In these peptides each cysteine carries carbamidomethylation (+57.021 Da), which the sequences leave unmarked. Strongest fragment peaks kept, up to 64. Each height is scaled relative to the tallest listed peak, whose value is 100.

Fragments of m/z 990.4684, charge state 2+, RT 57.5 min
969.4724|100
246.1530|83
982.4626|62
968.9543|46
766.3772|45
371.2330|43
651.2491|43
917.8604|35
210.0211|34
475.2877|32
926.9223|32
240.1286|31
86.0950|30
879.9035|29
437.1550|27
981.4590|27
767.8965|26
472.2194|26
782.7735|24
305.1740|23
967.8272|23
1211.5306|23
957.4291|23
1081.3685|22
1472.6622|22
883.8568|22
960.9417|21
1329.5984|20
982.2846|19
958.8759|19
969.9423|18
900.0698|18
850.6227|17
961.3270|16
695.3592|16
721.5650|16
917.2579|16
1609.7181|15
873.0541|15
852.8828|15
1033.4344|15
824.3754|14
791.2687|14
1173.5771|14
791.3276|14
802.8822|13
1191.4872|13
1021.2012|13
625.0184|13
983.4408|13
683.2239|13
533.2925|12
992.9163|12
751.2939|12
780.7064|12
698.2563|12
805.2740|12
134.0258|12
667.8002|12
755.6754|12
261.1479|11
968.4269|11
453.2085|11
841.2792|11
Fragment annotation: none
Candidate sequences: unidentified

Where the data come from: Biological source: Haloferax mediterranei ATCC 33500. Sample conditions: strain: R-4 (ATCC 33500); material: membrane fraction (detergent micelles); genotype: wild type; treatment: anaerobic with 50 mM nitrate (denitrifying); time: 6 days anaerobic incubation; medium: 20% salt water with 0.5% yeast extract; extract: Triton X-100 solubilised membrane proteins; method: reversed-phase peptide LC, positive ESI QTOF, Auto MS/MS. The protease here was trypsin. These are CID spectra.